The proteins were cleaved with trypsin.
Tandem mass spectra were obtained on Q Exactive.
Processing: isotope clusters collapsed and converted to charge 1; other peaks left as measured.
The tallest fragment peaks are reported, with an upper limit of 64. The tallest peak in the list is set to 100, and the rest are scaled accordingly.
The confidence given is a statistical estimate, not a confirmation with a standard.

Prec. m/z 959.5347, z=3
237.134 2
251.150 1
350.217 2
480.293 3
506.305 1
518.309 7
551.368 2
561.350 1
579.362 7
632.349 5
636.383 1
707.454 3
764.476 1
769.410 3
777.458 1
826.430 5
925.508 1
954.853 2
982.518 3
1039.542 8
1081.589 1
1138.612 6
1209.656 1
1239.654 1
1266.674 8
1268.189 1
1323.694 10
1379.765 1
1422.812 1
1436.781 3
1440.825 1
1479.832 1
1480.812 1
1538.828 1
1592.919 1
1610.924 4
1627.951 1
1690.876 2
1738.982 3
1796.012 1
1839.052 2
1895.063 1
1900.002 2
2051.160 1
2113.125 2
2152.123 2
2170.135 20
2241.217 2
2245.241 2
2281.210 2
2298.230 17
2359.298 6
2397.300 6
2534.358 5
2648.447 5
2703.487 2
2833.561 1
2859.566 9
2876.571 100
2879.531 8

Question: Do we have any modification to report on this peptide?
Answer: Yes. Present: carbamidomethylation on H20.

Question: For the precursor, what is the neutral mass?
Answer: Neutral mass: 2875.582 Da; formula: (m/z − 1.00728) × 3.

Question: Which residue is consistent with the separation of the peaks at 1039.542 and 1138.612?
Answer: The spacing of 99.070 matches valine (V), whose residue mass is 99.068.

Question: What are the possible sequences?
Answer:
1) TKLHVKPSISTFTLGQVNVH[+57.0215]NPFVR (fairly confident)

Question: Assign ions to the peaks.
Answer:
mz,ion
237.134,internal HV
251.150,internal LH
350.217,internal LHV
480.293,b4
518.309,y4
551.368,a5
561.350,b5-H2O
579.362,b5
632.349,y5
707.454,b6
769.410,y13++
777.458,b14++
826.430,y6
925.508,y7
1039.542,y8
1138.612,y9
1266.674,y10
1323.694,y11
1379.765,y24-NH3++
1422.812,b13-H2O
1436.781,y12
1440.825,b13
1592.919,b15-H2O
1610.924,b15
1738.982,b16
2051.160,b19
2152.123,y19-H2O
2170.135,y19
2245.241,b20
2281.210,y20-NH3
2298.230,y20
2359.298,b21
2397.300,y21
2534.358,y22
2876.571,precursor

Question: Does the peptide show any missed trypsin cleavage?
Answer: 1 missed, following K2.

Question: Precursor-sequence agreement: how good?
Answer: The error is +0.1 ppm, given a calculated m/z of 959.5346.